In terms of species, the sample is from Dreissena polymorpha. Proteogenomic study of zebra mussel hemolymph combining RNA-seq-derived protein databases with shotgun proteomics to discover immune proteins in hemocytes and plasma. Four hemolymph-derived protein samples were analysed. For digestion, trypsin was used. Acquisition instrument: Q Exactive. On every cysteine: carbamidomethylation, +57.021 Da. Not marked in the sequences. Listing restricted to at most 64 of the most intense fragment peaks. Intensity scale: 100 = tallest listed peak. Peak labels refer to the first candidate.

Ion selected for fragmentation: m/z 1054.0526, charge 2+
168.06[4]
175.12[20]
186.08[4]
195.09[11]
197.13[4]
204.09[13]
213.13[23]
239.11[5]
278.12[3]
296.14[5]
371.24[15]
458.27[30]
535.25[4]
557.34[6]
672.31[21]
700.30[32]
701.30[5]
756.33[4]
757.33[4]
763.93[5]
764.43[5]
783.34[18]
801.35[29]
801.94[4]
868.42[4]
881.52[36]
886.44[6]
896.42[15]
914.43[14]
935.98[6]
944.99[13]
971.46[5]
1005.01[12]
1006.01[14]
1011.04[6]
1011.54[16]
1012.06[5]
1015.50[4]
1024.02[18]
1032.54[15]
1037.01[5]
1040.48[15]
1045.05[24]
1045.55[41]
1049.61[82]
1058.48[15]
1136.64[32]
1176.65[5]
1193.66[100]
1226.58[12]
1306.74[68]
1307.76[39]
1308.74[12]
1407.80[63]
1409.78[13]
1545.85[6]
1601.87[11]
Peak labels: 175.12 -> y1; 195.09 -> internal-GH; 197.13 -> internal-PV; 239.11 -> internal-HT; 278.12 -> internal-GHT-H2O; 296.14 -> internal-GHT; 371.24 -> y3; 458.27 -> y4; 557.34 -> y5; 672.31 -> a7; 700.30 -> b7; 763.93 -> y15-H2O^2; 764.43 -> y15-H2O^2 iso1; 783.34 -> b8-H2O; 801.35 -> b8; 881.52 -> y8; 886.44 -> a9; 896.42 -> b9-H2O; 914.43 -> b9; 944.99 -> y19^2; 971.46 -> b10; 1040.48 -> b11-H2O; 1045.05 -> prec-H2O^2; 1045.55 -> prec-NH3^2; 1049.61 -> y10; 1058.48 -> b11; 1136.64 -> y11; 1176.65 -> y12-NH3; 1193.66 -> y12; 1226.58 -> b13; 1306.74 -> y13; 1407.80 -> y14; 1601.87 -> y16
ID: AFTGEGHTLGSPAPNLVSPVR, probability 99%
Mods: none
Formula: C93H147N27O29
Theoretical neutral mass: 2106.0858 Da
Bonds covered: 12 of 20
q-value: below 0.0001
Species: Dreissena polymorpha
Neutral mass: 2106.091 Da